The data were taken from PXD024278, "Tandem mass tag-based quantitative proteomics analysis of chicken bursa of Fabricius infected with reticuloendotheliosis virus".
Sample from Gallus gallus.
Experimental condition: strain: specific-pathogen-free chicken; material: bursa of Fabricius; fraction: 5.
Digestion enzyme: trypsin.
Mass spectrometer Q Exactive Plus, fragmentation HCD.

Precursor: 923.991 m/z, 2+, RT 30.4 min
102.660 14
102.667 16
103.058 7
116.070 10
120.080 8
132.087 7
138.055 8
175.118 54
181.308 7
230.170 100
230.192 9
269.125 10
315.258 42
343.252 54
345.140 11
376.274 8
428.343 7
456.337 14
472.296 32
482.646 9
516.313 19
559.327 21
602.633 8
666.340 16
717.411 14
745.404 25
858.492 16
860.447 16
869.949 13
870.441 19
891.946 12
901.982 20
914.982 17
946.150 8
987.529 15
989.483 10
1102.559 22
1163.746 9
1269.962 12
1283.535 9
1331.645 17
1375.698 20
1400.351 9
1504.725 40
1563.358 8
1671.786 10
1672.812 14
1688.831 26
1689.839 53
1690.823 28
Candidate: (tmt)-IESWLETNELVER - confident, 99%
PTMs: a TMT 6/10/11-plex tag on the N-terminus; Monoisotopic mass: 1845.9675 Da; Explained intensity: 57%; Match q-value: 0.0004; From protein: (E3-independent) E2 ubiquitin-conjugating enzyme (UBE2O, A0A8V1ACU3); Position in protein: 1115-1127; Observed mass: 1845.967 Da; Order not fixed by the main ion series: T7-E9, L10-E12
Peak assignments:
175.12 → y(1)
516.31 → y(4)
860.45 → y(7)
989.48 → y(8)
1102.56 → y(9)
1375.70 → y(11)
1504.73 → y(12)
343.25 → b(1)
472.30 → b(2)
559.33 → b(3)
745.40 → b(4)
858.49 → b(5)
987.53 → b(6)
1331.65 → b(9)
315.26 → a(1)
717.41 → a(4)
914.98 → parent-H2O^2+
345.14 → internal ETN
230.17 → tag ion